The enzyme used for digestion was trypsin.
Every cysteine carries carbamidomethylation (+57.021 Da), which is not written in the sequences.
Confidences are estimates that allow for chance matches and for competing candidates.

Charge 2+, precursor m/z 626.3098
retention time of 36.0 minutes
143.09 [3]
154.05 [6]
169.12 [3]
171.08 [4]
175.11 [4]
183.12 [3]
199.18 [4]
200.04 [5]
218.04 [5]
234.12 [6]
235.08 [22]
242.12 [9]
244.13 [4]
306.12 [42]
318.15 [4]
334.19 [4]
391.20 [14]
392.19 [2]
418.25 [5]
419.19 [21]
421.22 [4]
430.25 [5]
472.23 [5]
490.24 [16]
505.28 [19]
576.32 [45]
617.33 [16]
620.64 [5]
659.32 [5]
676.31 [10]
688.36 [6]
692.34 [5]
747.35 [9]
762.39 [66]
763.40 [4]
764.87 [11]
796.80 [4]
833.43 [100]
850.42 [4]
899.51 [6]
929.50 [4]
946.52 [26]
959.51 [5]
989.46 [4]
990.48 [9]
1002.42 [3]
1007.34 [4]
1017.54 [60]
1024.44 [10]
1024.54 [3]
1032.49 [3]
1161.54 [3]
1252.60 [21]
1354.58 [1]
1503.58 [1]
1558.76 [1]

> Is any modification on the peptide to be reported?
Yes; oxidation on M2.

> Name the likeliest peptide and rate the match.
SM(ox)ALAWASSGVR - 0.99

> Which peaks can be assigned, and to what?
y8+ = 833.43, y7+ = 762.39, y10+ = 1017.54, y6+ = 576.32, b3+ = 306.12, y9+ = 946.52, b2+ = 235.08, b4+ = 419.19, y5+ = 505.28, b5+ = 490.24, a4+ = 391.20, b6+ = 676.31, b7+ = 747.35, b5-H2O+ = 472.23, y4+ = 418.25, b2-CH4SO+ = 171.08, y9-NH3+ = 929.50

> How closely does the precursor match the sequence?
Expected m/z 626.3112; deviation -2.2 ppm.

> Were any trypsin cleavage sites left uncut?
None were missed.

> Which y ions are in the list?
y4, y5, y6, y7, y8, y9 and y10.

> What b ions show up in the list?
b2, b3, b4, b5, b6 and b7.